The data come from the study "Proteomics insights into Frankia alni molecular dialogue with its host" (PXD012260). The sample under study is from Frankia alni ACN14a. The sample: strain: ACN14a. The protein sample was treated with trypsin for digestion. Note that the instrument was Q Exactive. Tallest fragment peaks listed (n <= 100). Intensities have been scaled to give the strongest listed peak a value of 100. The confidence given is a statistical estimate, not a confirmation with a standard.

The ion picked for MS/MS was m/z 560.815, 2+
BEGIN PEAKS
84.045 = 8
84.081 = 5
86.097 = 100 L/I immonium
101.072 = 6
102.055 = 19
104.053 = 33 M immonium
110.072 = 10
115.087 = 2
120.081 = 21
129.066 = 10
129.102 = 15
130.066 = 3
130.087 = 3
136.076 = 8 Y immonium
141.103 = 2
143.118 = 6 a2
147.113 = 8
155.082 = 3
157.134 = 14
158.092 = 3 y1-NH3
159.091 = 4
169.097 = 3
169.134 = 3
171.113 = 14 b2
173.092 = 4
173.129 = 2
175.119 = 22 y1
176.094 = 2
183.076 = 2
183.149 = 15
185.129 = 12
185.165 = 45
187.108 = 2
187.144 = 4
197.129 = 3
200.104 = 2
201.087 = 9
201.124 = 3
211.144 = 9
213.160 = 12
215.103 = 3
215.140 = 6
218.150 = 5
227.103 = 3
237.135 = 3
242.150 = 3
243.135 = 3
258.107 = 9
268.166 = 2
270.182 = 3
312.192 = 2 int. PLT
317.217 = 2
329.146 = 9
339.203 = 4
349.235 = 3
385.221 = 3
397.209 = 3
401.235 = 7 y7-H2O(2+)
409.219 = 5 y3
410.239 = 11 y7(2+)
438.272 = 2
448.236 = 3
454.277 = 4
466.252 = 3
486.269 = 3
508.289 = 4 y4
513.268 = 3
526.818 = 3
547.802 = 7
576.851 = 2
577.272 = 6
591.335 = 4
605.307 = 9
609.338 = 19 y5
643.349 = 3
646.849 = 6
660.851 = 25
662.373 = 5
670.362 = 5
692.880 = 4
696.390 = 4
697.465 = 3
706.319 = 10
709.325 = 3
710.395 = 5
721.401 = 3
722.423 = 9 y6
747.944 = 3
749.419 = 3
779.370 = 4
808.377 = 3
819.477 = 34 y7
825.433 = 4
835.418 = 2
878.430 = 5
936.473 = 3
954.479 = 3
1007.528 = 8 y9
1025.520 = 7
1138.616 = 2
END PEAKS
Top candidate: IGMPLTVAYR
Reliability: 99%
Could also be: none in contention
Chemical formula: C51H85N13O13S | Bond coverage: 8 of 9 | Species: Frankia alni